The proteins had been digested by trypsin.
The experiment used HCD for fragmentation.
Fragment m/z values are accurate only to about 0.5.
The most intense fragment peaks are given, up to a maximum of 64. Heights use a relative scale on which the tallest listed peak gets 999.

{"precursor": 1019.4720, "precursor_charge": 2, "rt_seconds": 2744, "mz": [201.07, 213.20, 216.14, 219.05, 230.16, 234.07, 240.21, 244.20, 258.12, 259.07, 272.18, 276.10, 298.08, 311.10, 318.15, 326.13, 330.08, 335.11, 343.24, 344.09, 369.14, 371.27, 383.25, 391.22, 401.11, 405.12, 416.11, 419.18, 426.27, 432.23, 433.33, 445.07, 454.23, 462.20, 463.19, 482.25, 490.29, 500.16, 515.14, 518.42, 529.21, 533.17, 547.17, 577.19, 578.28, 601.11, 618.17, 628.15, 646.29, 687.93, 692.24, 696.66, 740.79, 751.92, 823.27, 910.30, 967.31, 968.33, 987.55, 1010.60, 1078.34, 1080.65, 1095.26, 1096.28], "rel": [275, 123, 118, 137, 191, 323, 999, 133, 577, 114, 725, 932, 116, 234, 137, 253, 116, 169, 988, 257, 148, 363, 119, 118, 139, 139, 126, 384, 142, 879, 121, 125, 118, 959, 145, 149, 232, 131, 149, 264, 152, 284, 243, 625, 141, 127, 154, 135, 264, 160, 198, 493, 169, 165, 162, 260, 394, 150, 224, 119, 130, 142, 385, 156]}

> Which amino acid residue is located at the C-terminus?
R, that is, arginine.

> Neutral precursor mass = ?
2036.929 Da, found by subtracting 1.00728 from the m/z and multiplying the difference by 2.

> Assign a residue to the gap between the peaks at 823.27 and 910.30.
That is a gap of 87.03, so it matches serine (S) (residue mass 87.03).

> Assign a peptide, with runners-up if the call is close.
VTGIFQPAEQGSMDDWTR, firm, 99%

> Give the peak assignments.
b2 = 201.07, a3 = 230.16, b3 = 258.12, y2 = 276.10, b4 = 371.27, y3 = 462.20, y3 isotope = 463.19, a5 = 490.29, b5-H2O = 500.16, y4 = 577.19, y4 isotope = 578.28, b6 = 646.29, y5 = 692.24, y12++ = 696.66, y6 = 823.27, y7 = 910.30, y8 = 967.31, y8 isotope = 968.33, precursor-H2O++ = 1010.60, y9-NH3 = 1078.34, y9 = 1095.26, y9 isotope = 1096.28

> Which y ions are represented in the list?
y2, y3, y4, y5, y6, y7, y8, y9 and y12.

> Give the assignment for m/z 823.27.
The identity of the m/z 823.27 peak is y6: the last 6 residues (MDDWTR), charge 1+.

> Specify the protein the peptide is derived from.
Polyketide synthase PksM (pksM, P40872), residues 3086 to 3103.

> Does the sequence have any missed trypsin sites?
None present.